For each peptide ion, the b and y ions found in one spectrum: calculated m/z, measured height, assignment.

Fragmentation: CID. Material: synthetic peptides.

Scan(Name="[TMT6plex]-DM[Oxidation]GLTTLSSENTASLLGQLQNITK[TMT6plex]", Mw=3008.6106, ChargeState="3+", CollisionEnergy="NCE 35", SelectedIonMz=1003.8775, Mz=[345.197,376.276,473.300,477.323,492.233,537.329,590.407,622.382,662.338,678.924,704.450,722.440,757.959,763.386,808.483,832.509,864.433,865.504,930.025,945.593,973.541,977.518,1017.057,1064.550,1073.652,1124.123,1130.673,1151.582,1174.647,1231.189,1243.757,1259.700,1280.624,1333.218,1356.841,1394.667,1443.873,1495.715,1566.752,1653.784,1766.868,1879.952], abundance=[3.3,63.3,6.7,73.3,3.3,3.3,23.3,6.7,16.7,3.3,56.6,6.7,6.7,13.3,6.7,76.6,16.7,16.7,10.0,50.0,20.0,80.0,6.7,30.0,26.7,3.3,100.0,10.0,6.7,16.7,30.0,6.7,16.7,6.7,6.7,10.0,6.7,6.7,20.0,6.7,10.0,13.3], ann=["b1","y1","y6^2","y2","b2","y7^2","y3","y9^2","b4","y10^2","y4","y11^2","y12^2","b5","y13^2","y5","b6","y14^2","y15^2","y6","y16^2","b7","y17^2","b8","y7","y19^2","y8","b9","y20^2","y21^2","y9","y22^2","b10","y23^2","y10","b11","y11","b12","b13","b14","b15","b16"])

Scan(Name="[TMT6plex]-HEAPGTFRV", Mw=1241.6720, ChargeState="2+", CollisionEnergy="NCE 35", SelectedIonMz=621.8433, Mz=[274.187,338.692,367.229,411.719,421.256,485.253,496.272,522.303,563.304,567.309,579.325,664.362,676.378,721.383,747.415,822.431,876.457,969.499], abundance=[1.0,12.0,44.0,4.0,4.0,3.0,81.0,2.0,81.0,76.0,3.0,2.0,53.0,5.0,100.0,11.0,56.0,9.0], ann=["y2","y6^2","b1","b6^2","y3","b7^2","b2","y4","b8^2","b3","y5","b4","y6","b5","y7","b6","y8","b7"])

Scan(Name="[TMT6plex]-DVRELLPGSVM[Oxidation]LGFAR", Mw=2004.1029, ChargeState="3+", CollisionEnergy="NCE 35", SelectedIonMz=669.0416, Mz=[345.197,421.750,478.292,525.774,526.819,648.380,806.950,830.964,916.003,955.577,1050.540], abundance=[4.0,2.0,5.0,1.0,1.0,100.0,1.0,8.0,2.0,2.0,3.0], ann=["b1","b5^2","b6^2","y10^2","b7^2","b10^2","b13^2","y15^2","b15^2","b6","y10"])

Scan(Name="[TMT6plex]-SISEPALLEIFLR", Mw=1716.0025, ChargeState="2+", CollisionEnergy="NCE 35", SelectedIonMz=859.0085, Mz=[288.203,317.202,430.286,435.271,487.805,517.318,548.355,600.853,646.361,677.398,743.414,790.482,814.451,903.566,927.535,974.603,1040.619,1071.656,1169.661,1200.699,1282.746,1287.731,1400.815,1429.814,1542.898], abundance=[1.0,17.0,16.0,3.0,1.0,17.0,36.0,3.0,64.0,6.0,3.0,7.0,19.0,4.0,24.0,3.0,11.0,100.0,35.0,12.0,11.0,36.0,19.0,8.0,7.0], ann=["y2","b1","b2","y3","y8^2","b3","y4","y10^2","b4","y5","b5","y6","b6","y7","b7","y8","b8","y9","b9","y10","b10","y11","y12","b11","b12"])

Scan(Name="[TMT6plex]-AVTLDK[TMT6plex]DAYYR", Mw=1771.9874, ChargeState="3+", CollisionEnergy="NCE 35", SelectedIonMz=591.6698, Mz=[175.119,301.207,338.182,400.276,501.323,522.787,543.850,572.283,580.301,601.363,614.407,636.882,687.310,718.414,729.434,736.901,799.945,1044.568], abundance=[3.0,8.0,1.0,6.0,6.0,55.0,8.0,73.0,5.0,100.0,3.0,29.0,12.0,28.0,37.0,15.0,26.0,5.0], ann=["y1","b1","y2","b2","b3","y6^2","b6^2","y4","y7^2","b7^2","b4","b8^2","y5","b9^2","b5","y10^2","b10^2","y6"])